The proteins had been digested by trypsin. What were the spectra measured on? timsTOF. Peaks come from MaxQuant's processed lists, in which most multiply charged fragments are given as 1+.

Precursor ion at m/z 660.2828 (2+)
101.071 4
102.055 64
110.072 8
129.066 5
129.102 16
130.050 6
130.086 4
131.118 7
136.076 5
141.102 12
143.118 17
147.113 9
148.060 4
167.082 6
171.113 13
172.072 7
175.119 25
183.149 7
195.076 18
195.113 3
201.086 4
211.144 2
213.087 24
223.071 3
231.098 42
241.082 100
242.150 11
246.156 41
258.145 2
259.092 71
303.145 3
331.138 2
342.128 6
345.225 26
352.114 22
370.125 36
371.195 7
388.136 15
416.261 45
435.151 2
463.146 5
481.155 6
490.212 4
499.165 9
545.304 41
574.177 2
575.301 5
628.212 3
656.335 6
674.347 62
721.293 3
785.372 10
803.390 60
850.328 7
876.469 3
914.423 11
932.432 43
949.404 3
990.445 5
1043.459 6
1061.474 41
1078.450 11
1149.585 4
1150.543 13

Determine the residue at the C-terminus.
Arginine, R.

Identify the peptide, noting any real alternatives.
EEEEEEEAVAR
Match confidence: 0.99

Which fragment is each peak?
a1 102.055, int AV-CO 143.118, int AV 171.113, y1 175.119, int EA 201.086, a2 231.098, b2-H2O 241.082, int AVA 242.150, y2 246.156, b2 259.092, y3 345.225, b3-H2O 370.125, int EAVA 371.195, b3 388.136, y4 416.261, b4-H2O 499.165, y5 545.304, b5-H2O 628.212, y6-H2O 656.335, y6 674.347, y7-H2O 785.372, y7 803.390, y8-H2O 914.423, y8 932.432, y9-H2O 1043.459, y9 1061.474

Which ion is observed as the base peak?
m/z 241.082 is identified as b2-H2O, representing the first 2 residues (EE), charge 1+ after loss of water.

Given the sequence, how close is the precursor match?
By calculation the m/z is 660.2835, which means an error of -1.1 ppm.

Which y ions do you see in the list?
y1, y2, y3, y4, y5, y6, y7, y8 and y9.